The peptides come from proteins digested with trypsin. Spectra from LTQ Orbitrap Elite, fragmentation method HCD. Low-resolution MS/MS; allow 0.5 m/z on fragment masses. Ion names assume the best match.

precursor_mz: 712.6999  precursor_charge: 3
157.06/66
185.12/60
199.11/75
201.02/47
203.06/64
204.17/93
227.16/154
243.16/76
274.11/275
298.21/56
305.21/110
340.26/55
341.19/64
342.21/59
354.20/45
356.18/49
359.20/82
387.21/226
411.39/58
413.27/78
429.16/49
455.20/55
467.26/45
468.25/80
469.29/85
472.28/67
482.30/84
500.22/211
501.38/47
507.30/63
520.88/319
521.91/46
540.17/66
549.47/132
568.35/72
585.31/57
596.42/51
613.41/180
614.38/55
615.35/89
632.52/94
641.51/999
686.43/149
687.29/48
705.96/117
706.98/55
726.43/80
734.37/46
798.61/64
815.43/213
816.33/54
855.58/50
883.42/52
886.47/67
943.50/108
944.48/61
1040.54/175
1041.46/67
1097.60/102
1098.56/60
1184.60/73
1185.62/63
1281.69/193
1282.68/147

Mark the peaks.
y2 +GK at 204.17 | y3 +T at 305.21 | y4 +Y at 468.25 | y5 +F at 615.35 | y6 +A at 686.43 | y7 +E at 815.43 | y8 +A at 886.47 | y9 +G at 943.50 | y10 +P at 1040.54 | y10²⁺ at 520.88 | y11 +G at 1097.60 | y11²⁺ at 549.47 | y12 +S at 1184.60 | y13 +P at 1281.69 | y13²⁺ at 641.51 | y14²⁺ +E at 705.96 | b2 +SD at 203.06 | b3 +A at 274.11 | b4 +L at 387.21 | b5 +L at 500.22 | b6 +L at 613.41 | b7 +L at 726.43 | b8 +E at 855.58 | y13-H2O²⁺ at 632.52 | b2-H2O at 185.12 | b5-H2O at 482.30 | a4 at 359.20 | b5 isotope at 501.38 | b6 isotope at 614.38 | y6 isotope at 687.29 | y7 isotope at 816.33 | y9 isotope at 944.48 | y10 isotope at 1041.46 | y11 isotope at 1098.56 | y12 isotope at 1185.62 | y13 isotope at 1282.68

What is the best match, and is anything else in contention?
SDALLLLEPSGPGAEAFYTGK
How sure: high
Also possible: none

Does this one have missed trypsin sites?
Missed sites: 0.

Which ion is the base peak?
m/z 641.51 corresponds to y13²⁺, i.e. the last 13 residues (PSGPGAEAFYTGK), charge 2+.